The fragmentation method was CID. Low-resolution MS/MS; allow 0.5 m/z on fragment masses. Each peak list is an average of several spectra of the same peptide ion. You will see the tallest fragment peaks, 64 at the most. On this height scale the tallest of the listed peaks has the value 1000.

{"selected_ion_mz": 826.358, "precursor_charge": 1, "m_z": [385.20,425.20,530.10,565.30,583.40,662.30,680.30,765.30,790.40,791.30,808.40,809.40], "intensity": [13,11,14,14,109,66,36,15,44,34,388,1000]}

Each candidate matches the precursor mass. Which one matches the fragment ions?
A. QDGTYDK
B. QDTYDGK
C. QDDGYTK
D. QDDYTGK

Final answer: A, QDGTYDK.

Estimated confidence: high, 99%
Fragment matches: 583.40 = y(5), 662.30 = b(6)-H2O, 808.40 = p-H2O, 809.40 = p-NH3